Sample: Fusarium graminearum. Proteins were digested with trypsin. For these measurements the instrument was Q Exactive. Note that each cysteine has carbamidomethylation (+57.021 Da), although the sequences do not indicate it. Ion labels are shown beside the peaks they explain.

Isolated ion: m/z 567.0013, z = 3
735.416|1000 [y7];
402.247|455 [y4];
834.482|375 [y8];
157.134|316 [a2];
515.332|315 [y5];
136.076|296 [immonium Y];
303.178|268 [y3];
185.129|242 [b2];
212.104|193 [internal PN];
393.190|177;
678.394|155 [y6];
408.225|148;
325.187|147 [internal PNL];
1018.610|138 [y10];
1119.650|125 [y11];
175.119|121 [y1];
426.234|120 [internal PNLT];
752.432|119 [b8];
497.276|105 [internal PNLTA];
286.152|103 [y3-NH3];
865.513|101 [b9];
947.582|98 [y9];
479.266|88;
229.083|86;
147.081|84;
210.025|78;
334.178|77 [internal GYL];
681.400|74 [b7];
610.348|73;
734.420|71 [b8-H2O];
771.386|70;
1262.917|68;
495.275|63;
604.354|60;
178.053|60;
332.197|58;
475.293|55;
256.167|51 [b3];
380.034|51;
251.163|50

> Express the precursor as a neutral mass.
Result 1697.982 Da; calc: (m/z − 1.00728) × 3.

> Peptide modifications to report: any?
No, none to report.

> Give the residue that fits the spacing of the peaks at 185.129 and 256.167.
The interval measures 71.038 and matches alanine (A), residue mass 71.037.

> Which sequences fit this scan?
AIAPNLTALVGYLVGAR
Match probability: 99%

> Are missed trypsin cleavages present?
No, none.